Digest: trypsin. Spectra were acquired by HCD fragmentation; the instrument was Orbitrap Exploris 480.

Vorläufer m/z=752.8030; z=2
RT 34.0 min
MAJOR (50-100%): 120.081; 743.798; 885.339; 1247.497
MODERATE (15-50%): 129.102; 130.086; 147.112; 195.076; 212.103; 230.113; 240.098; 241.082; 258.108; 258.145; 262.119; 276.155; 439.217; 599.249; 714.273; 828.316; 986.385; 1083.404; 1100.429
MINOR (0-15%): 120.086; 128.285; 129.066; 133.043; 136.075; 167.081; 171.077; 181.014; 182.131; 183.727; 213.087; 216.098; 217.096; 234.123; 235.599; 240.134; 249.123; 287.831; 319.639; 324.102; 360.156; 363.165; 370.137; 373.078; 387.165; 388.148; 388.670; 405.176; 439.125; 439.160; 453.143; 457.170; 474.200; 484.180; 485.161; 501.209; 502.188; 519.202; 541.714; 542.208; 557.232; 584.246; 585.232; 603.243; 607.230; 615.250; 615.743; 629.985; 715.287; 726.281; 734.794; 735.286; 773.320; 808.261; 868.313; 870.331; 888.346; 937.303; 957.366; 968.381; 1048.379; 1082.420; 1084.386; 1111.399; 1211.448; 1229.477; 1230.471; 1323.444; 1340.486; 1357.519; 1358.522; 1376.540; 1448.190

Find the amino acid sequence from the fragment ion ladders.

From precursor m/z 752.8030 and charge 2+, the neutral mass comes to 1503.591 Da.

y ladder (C-terminus first), start = water + proton (19.018):
y1 147.112: +128.094 = K
y2 276.155: +129.043 = E
y3 439.217: +163.062 = Y
y4 599.249: +160.032 = C(+57.02)
y5 714.273: +115.024 = D
y6 828.316: +114.043 = N
y7 885.339: +57.023 = G
y8 986.385: +101.046 = T
y9 1100.429: +114.044 = N
y10 1247.497: +147.068 = F
y11 1376.540: +129.043 = E
From the last y ion to the intact peptide (MH+): 128.06 = Q

The b ladder begins at 1.007 (a proton) and is read from the N-terminus:
b2 258.108: +257.101 = possibly A + W, or C(+57.02) + P, or E + Q (order not shown)
b3 405.176: +147.068 = F

The sequence assigned to this spectrum is QEFNTGNDC(cam)YEK, and its computed mass is 1503.594 Da.

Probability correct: 0.99
Ions assigned:
  120.08 imm F
  885.34 y(7)
  743.80 p-H2O++
  1247.50 y(10)
  986.39 y(8)
  1100.43 y(9)
  230.11 a(2)
  258.11 b(2)
  599.25 y(4)
  240.10 b(2)-H2O
  147.11 y(1)
  241.08 b(2)-NH3
  714.27 y(5)
  828.32 y(6)
  262.12 int. FN
  1083.40 y(9)-NH3
  258.15 y(2)-H2O
  439.22 y(3)
  276.16 y(2)
  130.09 y(1)-NH3
  129.10 y(1)-H2O
  136.08 imm Y
  405.18 b(3)
  387.17 b(3)-H2O
  603.24 b(5)-NH3
  388.15 b(3)-NH3
  501.21 b(4)-H2O
  1048.38 b(9)-H2O
  1230.47 y(10)-NH3
  541.71 y(9)-H2O++
  888.35 b(8)-H2O
  968.38 y(8)-H2O
  216.10 int. NT
  1082.42 y(9)-H2O
  1376.54 y(11)
  1340.49 b(11)-H2O
  615.74 y(10)-NH3++
  542.21 y(9)-NH3++
  133.04 imm C(cam)
  868.31 y(7)-NH3
  324.10 int. C(cam)Y
  1211.45 b(10)-H2O
  363.17 int. FNT
  615.25 y(10)-H2O++
  502.19 b(4)-NH3
  453.14 int. C(cam)YE
  234.12 int. FN-CO
  773.32 b(7)-H2O
  439.13 int. DC(cam)Y